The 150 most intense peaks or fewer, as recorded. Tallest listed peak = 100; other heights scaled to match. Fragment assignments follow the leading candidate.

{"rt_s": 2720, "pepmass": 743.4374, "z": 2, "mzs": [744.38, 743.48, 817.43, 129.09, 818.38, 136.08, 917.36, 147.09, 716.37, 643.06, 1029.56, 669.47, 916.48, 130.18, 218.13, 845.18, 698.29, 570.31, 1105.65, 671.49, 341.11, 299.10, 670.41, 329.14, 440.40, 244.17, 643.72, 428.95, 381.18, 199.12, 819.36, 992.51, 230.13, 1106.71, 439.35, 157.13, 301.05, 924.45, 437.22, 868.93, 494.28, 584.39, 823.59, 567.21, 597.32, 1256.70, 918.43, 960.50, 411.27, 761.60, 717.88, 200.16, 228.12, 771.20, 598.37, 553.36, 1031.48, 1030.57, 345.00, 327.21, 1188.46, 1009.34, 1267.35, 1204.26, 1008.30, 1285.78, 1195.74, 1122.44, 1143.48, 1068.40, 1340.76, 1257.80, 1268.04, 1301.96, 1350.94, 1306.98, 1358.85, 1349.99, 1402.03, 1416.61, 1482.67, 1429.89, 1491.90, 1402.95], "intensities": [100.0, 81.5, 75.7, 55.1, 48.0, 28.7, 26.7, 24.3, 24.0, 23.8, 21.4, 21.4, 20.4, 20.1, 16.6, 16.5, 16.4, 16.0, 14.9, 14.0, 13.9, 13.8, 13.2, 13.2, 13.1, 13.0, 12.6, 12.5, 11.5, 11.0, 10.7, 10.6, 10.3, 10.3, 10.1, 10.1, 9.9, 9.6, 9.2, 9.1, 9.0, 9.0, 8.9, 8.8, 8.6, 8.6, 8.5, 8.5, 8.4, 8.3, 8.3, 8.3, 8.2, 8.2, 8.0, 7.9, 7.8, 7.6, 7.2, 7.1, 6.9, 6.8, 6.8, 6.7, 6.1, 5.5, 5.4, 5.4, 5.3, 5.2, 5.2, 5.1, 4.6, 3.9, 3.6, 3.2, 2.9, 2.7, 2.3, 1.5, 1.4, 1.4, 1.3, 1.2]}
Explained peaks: y1 +K (147.09), y2 +A (218.13), y3 +Y (381.18), y4 +I (494.28), y7 +PPE (817.43), y8 +V (916.48), y9 +I (1029.56), y11 +NL (1256.70), b2 +KT (230.13), b5 +NLI (570.31), b6 +V (669.47), b9 +PPE (992.51), b10 +I (1105.65), y1-H2O (129.09), y12-NH3 (1340.76), b3-NH3 (327.21), b5-NH3 (553.36), imm(Y) (136.08), y7+i (818.38), y9+i (1030.57), b10+i (1106.71), y11+i (1257.80)
Candidate peptides:
- KTNLIVPPEIYAK, 99%
Modified residues: none
Intensity explained: 38%
Cleavages seen: 8 of 12
Protein: acetyl-CoA carboxylase (acaca.S, A0A1L8H7I7)
Protein's organism: Xenopus laevis
Stretches of unproven order: K1-T2, N3-L4, P7-E9

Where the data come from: The sample was taken from Xenopus laevis. Recorded for this sample: material: egg extract; extract: biotinylated H3.3 N-terminal tail peptide pull-down, streptavidin beads. The proteins were cleaved with trypsin. Fragmentation by HCD; spectra measured on Orbitrap Fusion. The fragment scans are low resolution (about ±0.5 m/z).